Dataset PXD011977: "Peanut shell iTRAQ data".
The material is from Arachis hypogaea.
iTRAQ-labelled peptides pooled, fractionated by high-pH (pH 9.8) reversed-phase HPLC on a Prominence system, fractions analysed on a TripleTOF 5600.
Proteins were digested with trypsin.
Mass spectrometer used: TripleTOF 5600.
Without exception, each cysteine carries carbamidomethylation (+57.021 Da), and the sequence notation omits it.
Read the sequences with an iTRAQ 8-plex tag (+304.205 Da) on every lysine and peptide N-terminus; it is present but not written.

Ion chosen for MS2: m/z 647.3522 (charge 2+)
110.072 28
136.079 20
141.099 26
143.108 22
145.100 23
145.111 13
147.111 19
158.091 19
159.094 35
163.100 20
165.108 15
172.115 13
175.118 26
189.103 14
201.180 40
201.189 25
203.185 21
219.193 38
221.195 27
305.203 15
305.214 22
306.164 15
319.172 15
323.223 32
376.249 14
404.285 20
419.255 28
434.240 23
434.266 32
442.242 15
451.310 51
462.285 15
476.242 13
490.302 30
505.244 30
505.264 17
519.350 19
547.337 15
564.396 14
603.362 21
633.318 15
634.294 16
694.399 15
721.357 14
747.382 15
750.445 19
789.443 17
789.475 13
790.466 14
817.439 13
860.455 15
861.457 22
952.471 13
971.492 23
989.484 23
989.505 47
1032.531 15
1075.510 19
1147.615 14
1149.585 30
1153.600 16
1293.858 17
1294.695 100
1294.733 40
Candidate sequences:
1. ELLEWGSR - secure, 99%
Mods: only the fixed ones
Molecular formula: C51[13C]7H92N15[15N]O17
Calculated mass: 1292.7032 Da
Matched intensity: 17%
Cleavages seen: 6 of 7
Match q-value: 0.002
Precursor neutral mass: 1292.690 Da
Stretches of unproven order: G6-S7
Labelled peaks: 159.094 (immonium W), 505.244 (y4), 175.118 (y1), 305.214 (cleaved tag), 158.091 (y1-NH3), 519.350 (a2), 634.294 (y5), 319.172 (y3), 547.337 (b2), 747.382 (y6), 860.455 (y7), 789.475 (b4)